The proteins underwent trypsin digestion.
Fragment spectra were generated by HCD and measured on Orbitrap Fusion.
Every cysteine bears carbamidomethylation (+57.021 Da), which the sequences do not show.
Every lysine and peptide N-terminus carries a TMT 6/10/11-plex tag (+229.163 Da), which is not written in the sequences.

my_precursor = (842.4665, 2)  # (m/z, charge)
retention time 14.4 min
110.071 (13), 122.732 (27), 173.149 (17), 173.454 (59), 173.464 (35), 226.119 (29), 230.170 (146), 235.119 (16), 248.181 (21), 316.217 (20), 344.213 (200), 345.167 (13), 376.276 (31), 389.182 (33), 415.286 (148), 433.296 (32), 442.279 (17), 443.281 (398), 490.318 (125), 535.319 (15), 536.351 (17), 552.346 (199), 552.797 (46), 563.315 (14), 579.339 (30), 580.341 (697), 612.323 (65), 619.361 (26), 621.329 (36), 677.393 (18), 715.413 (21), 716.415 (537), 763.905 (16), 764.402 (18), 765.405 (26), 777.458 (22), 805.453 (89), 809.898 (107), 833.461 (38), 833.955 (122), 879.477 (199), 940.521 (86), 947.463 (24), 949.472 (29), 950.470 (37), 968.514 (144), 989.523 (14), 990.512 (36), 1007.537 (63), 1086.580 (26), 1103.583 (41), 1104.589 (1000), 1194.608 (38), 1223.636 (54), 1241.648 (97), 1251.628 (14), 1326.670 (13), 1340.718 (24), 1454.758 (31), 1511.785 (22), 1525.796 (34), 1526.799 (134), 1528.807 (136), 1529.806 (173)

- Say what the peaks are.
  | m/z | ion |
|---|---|
| 376.276 | y(1) +K |
| 433.296 | y(2) +G |
| 490.318 | y(3) +G |
| 619.361 | y(4) +E |
| 716.415 | y(5) +P |
| 879.477 | y(6) +Y |
| 1007.537 | y(7) +Q |
| 1104.589 | y(8) +P |
| 552.797 | y(8)²⁺ |
| 1241.648 | y(9) +H |
| 621.329 | y(9)²⁺ |
| 1340.718 | y(10) +V |
| 344.213 | b(1) +N |
| 443.281 | b(2) +V |
| 580.341 | b(3) +H |
| 677.393 | b(4) +P |
| 805.453 | b(5) +Q |
| 968.514 | b(6) +Y |
| 1194.608 | b(8) +PE |
| 1251.628 | b(9) +G |
| 989.523 | y(7)-H2O |
| 990.512 | y(7)-NH3 |
| 1086.580 | y(8)-H2O |
| 1223.636 | y(9)-H2O |
| 612.323 | y(9)-H2O²⁺ |
| 563.315 | b(3)-NH3 |
| 316.217 | a(1) |
| 415.286 | a(2) |
| 552.346 | a(3) |
| 777.458 | a(5) |
| 940.521 | a(6) |
| 833.461 | prec-H2O²⁺ |
| 833.955 | prec-NH3²⁺ |
| 226.119 | int. PQ |
| 235.119 | int. HP |
| 389.182 | int. PQY |
| 110.071 | immonium H |
| 230.170 | cleaved tag |

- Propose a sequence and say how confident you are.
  {"NVHPQYPEGGK": 0.99}

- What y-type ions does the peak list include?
  y1, y2, y3, y4, y5, y6, y7, y8, y9 and y10.